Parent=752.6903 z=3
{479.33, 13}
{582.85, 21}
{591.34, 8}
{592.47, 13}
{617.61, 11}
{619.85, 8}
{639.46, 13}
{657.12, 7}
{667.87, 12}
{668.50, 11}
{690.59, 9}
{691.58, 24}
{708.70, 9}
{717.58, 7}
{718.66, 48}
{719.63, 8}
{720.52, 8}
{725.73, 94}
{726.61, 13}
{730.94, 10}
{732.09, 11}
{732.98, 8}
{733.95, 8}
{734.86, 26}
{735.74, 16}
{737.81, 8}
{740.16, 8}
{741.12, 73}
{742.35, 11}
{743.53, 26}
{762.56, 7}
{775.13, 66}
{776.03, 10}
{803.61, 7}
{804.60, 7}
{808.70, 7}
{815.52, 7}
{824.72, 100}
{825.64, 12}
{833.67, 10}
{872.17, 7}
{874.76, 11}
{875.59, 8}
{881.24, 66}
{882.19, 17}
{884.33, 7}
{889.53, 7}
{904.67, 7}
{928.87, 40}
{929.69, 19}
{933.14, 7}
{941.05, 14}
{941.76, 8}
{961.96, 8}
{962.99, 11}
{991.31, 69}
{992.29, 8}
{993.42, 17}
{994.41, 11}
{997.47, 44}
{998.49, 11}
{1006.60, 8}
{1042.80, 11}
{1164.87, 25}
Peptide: QFGYIVLTTSSGIM[+15.9949]DHDEAR
Confidence in the match: confident
Formula: C97H150N26O34S
Calculated monoisotopic mass: 2255.0528 Da
Error: -1.7 ppm
Bonds covered: 9 of 19
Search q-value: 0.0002
Source protein: 40S ribosomal protein S15a (SELMODRAFT_228163, D8RPG1)
Residues: 98-117
Precursor neutral mass: 2255.049 Da
Ions assigned:
m/z 479.33: y13(3+) or b4-NH3
m/z 591.34: b5-H2O
m/z 617.61: y11(2+)
m/z 667.87: y12(2+)
m/z 718.66: y13(2+)
m/z 775.13: y14(2+)
m/z 824.72: y15(2+)
m/z 881.24: y16(2+)
m/z 889.53: y7
m/z 941.76: b17(2+)
m/z 991.31: y18(2+)

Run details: Material from Selaginella moellendorffii was analysed. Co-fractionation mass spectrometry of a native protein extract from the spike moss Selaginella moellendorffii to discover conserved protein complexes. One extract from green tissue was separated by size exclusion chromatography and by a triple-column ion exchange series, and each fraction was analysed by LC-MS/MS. Sample details: run type: fraction series; material: green tissue; extract: native protein extract, size exclusion chromatography; fraction: SEC fraction 03. The peptides result from digestion with trypsin. Spectra were acquired on Orbitrap Fusion Lumos. The fragment scans are low resolution (about ±0.5 m/z).